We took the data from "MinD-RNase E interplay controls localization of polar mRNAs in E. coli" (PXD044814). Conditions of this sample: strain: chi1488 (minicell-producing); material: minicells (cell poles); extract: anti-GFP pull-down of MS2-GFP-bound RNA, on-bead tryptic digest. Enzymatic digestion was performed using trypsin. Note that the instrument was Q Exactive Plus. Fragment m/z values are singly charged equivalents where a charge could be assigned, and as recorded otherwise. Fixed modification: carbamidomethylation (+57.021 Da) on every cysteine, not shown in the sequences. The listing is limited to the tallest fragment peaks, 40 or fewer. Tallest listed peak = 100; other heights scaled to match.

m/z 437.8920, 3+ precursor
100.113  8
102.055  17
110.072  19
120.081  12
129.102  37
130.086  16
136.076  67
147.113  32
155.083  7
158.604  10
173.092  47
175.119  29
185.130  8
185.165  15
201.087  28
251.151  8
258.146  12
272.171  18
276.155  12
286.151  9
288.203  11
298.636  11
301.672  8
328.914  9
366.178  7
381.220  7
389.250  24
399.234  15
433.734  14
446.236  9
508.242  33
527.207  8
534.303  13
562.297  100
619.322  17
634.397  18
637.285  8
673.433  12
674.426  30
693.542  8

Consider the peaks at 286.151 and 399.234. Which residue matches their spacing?
The spacing of 113.083 matches leucine or isoleucine (L/I), whose residue mass is 113.084.

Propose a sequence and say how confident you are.
ERLYIETMEK (very high, 99%)

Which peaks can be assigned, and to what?
y1 at 147.113, y2 at 276.155, y4 at 508.242, y5 at 637.285, b2 at 286.151, b3 at 399.234, b4 at 562.297, y1-H2O at 129.102, y1-NH3 at 130.086, y2-H2O at 258.146, b3-H2O at 381.220, a1 at 102.055, a4 at 534.303, imm Y at 136.076

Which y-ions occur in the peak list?
y1, y2, y4 and y5.

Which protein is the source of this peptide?
Protein HflK (hflK, P0ABC8), residues 324 to 333.

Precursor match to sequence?
The calculated m/z comes out at 437.8920, for an error of +0.1 ppm.